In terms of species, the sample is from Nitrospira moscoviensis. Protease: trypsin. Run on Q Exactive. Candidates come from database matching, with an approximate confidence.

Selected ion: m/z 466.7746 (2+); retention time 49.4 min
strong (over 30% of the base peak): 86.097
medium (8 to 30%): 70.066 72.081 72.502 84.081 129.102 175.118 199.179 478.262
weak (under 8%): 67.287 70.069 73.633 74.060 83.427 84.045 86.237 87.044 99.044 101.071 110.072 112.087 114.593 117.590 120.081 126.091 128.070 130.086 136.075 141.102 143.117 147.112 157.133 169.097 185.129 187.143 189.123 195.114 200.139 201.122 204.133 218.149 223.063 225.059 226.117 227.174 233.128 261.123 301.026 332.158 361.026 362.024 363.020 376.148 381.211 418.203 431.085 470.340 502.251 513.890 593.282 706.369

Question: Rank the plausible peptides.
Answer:
#1 LLIDPYAK, probability 0.99

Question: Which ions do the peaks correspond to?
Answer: 147.11 -> y1; 218.15 -> y2; 381.21 -> y3; 478.26 -> y4; 593.28 -> y5; 706.37 -> y6; 227.17 -> b2; 129.10 -> y1-H2O; 130.09 -> y1-NH3; 200.14 -> y2-H2O; 201.12 -> y2-NH3; 199.18 -> a2; 233.13 -> int PY-CO; 261.12 -> int PY; 332.16 -> int PYA; 376.15 -> int DPY; 70.07 -> immonium P; 84.08 -> immonium K-NH3; 86.10 -> immonium L/I; 136.08 -> immonium Y

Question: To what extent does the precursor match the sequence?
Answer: The computed m/z is 466.7762; the error is therefore -3.5 ppm.